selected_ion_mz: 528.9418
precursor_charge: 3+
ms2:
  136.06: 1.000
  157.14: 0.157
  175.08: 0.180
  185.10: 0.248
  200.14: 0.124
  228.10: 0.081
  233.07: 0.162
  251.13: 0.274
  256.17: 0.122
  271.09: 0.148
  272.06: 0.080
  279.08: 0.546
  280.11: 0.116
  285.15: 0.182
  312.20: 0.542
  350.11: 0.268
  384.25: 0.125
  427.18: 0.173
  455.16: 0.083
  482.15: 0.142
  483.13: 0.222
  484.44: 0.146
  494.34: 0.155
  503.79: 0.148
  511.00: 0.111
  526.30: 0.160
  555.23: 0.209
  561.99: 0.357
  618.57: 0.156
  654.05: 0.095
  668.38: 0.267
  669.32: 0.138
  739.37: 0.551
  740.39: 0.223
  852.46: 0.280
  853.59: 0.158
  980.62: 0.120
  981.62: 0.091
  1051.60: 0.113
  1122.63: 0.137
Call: (+42.01)-M(+15.99)NRC(+57.02)LLLNLSHR - 0.99
Backbone bonds with an ion: 6 of 11
Neutral mass: 1583.804 Da
Order not fixed by the main ion series: M1-C4, L7-L9
Labelled peaks:
y6	739.37
y7-H2O 3+	279.08
y2	312.20
y7	852.46
y6 isotope	740.39
y8 2+	483.13
y7 3+	285.15
y1	175.08
y7 2+	427.18
y7 isotope	853.59
y4-H2O	494.34
y3 2+	200.14

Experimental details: The sample was prepared from Homo sapiens. Conditions of this sample: material: purified recombinant Drp1 protein; extract: in-gel trypsin digest. What were the spectra measured on? Orbitrap Fusion. The fragment scans are low resolution (about ±0.5 m/z).